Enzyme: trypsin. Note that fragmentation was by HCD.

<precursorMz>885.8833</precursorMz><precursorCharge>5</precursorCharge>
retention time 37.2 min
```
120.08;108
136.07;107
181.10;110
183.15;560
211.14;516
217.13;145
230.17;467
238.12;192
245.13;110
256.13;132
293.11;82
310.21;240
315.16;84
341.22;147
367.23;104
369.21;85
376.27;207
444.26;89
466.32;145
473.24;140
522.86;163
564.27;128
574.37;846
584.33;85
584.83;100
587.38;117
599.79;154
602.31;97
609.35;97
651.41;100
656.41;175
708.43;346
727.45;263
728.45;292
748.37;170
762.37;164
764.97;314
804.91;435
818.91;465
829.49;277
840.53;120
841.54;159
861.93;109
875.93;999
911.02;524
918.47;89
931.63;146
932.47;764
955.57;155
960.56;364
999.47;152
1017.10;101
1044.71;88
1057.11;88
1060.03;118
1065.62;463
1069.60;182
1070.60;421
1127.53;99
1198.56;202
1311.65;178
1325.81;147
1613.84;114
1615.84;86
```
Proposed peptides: {"[+229.1629]-HLEGMSDQAIM[+15.9949]ELNLPTGIPIVYELNQELK[+229.1629]PTK[+229.1629]": "moderate, 80%", "[+229.1629]-HLEGMSDQAIMELNLP[+15.9949]TGIPIVYELNQELK[+229.1629]PTK[+229.1629]": "very weak, 15%"}
Ion assignments for the leading candidate: Imm-Y (136.07) | cleaved tag (230.17) | internal PTG-H2O (238.12) | internal PTG (256.13) | internal PIV (310.21) | internal LNL (341.22) | b(1) (367.23) | internal LPTG (369.21) | y(1) (376.27) | y(4)++ (466.32) | y(5)++ (522.86) | b(8)++ (564.27) | y(3) (574.37) | y(6)++ (587.38) | b(9)++ (599.79) | internal PIVYE (602.31) | b(3) (609.35) | y(7)++ (651.41) | y(8)++ (708.43) | y(9)++ (764.97) | y(10)++ (829.49) | y(11)++ (911.02) | y(4) (931.63) | y(12)++ (960.56) | b(7) (999.47) | y(13)++ (1017.10) | y(5) (1044.71) | y(14)-NH3++ (1057.11) | y(14)++ (1065.62) | b(8) (1127.53) | b(9) (1198.56) | b(10) (1311.65)